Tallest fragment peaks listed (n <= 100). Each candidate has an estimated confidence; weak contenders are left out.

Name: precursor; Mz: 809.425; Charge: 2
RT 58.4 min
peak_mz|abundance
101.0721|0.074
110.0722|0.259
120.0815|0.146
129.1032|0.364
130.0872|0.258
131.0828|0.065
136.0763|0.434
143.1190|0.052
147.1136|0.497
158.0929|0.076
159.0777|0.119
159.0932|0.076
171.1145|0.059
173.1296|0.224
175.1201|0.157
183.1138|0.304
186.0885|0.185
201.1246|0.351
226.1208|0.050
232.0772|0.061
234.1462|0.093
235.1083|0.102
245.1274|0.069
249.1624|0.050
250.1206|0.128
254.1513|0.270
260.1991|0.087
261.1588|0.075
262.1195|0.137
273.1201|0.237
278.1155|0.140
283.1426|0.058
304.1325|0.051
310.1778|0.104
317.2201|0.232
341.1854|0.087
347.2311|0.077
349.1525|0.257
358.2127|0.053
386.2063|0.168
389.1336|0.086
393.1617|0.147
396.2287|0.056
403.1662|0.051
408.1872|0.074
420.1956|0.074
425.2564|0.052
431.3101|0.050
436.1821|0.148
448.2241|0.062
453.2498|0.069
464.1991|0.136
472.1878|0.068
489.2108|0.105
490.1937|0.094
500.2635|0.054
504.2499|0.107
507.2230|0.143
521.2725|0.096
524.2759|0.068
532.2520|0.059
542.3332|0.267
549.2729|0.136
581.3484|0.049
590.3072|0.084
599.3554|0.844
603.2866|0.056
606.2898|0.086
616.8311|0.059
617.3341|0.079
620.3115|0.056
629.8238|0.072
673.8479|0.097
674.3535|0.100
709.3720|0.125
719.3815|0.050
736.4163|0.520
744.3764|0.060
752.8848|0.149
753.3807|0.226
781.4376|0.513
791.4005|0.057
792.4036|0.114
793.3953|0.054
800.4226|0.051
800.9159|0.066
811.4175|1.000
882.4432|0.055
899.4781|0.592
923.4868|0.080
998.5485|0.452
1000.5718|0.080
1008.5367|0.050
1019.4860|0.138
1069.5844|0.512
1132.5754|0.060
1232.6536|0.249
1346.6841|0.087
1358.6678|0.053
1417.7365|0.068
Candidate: ISANYAVYHGPQGLK
Match confidence: almost certain
Lower-ranked matches: none
Chemical formula: C74H112N20O21; Calculated mass: 1616.8311 Da; Bond coverage: 13 of 14; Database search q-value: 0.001; Protein's organism: Candida albicans; Precursor neutral mass: 1616.835 Da
Marked peaks:
* 599.3554 = y6
* 899.4781 = y8
* 736.4163 = y7
* 1069.5844 = y10
* 147.1136 = y1
* 998.5485 = y9
* 136.0763 = Imm-Y
* 129.1032 = y1-H2O
* 201.1246 = b2
* 183.1138 = b2-H2O
* 254.1513 = b3-H2O
* 542.3332 = y5
* 110.0722 = Imm-H
* 130.0872 = y1-NH3
* 349.1525 = int ANY
* 1232.6536 = y11
* 273.1201 = int SAN
* 317.2201 = y3
* 753.3807 = y14++ isotope
* 173.1296 = a2
* 186.0885 = int AN
* 386.2063 = b4
* 752.8848 = y14++
* 278.1155 = int NY
* 549.2729 = b5
* 250.1206 = int NY-CO
* 709.3720 = y13++
* 159.0777 = int SA
* 235.1083 = int YA
* 674.3535 = y12++ isotope
* 673.8479 = y12++
* 521.2725 = a5
* 1346.6841 = y12
* 260.1991 = y2
* 617.3341 = y11++ isotope
* 158.0929 = int AN-CO
* 101.0721 = Imm-Q
* 1417.7365 = y13
* 800.9159 = prec-NH3++
* 131.0828 = int SA-CO
* 448.2241 = int NYAV
* 744.3764 = y14-NH3++
* 532.2520 = b5-NH3
* 616.8311 = y11++
* 171.1145 = int AV
* 283.1426 = int GPQ
* 620.3115 = b6
* 396.2287 = int PQGL
* 603.2866 = b6-NH3
* 882.4432 = b8
* 1358.6678 = b13
* 358.2127 = a4
* 143.1190 = int AV-CO
* 800.4226 = prec-H2O++
* 719.3815 = b7
* 226.1208 = int PQ

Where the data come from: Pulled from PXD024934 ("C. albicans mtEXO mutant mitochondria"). The material is from Candida albicans. Recorded for this sample: material: isolated mitochondria; extract: FASP trypsin digest. Enzyme: trypsin. Fragmentation by HCD; spectra measured on LTQ Orbitrap Elite.